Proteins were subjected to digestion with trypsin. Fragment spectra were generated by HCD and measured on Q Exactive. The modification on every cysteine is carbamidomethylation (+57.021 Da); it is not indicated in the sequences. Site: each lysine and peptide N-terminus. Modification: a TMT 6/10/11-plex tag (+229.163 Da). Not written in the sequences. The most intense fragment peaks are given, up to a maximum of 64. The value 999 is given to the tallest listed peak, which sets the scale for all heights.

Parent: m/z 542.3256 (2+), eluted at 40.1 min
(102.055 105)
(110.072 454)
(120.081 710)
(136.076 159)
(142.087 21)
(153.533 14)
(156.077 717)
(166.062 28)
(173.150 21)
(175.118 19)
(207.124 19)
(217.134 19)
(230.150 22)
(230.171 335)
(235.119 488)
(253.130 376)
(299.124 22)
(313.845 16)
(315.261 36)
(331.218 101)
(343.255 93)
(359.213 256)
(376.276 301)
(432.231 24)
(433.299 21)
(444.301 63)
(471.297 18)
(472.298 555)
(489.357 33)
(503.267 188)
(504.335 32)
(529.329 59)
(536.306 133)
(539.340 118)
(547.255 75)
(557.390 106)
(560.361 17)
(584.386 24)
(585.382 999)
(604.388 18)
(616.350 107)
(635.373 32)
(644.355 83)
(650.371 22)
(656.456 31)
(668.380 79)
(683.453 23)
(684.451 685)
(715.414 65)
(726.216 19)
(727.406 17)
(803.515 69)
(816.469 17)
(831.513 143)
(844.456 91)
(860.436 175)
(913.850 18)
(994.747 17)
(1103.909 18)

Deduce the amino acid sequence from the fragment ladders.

The precursor sits at m/z 542.3256 with charge 2+, so the neutral mass is 1082.637 Da.

Reading the b ions from the N-terminus, with a proton (1.007) as the start:
b1 359.213: +358.206 = E with the terminal +229.16
b2 472.298: +113.085 = L/I
b3 585.382: +113.084 = L/I
b4 684.451: +99.069 = V
b5 831.513: +147.062 = F
Interval from the last b ion to the full peptide (MH+ less H2O): 234.12 = a gap that may be A + Y, or F + S, or H + P (this step gives no order)

Partial sequence: ELLVF<234.12>. I and L are not distinguished.

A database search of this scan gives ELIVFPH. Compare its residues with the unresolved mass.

234.12 Da is PH, whose residues add up to 234.112.
The whole peptide comes to 1082.633 Da, against 1082.637 measured.

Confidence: 95%
Explained peaks: imm E (102.055), imm H (110.072), imm F (120.081), y1 (156.077), tag ion (230.171), y2-H2O (235.119), y2 (253.130), a1 (331.218), b1 (359.213), a2 (444.301), b2 (472.298), a3 (557.390), b3 (585.382), a4 (656.456), b4 (684.451), b5 (831.513)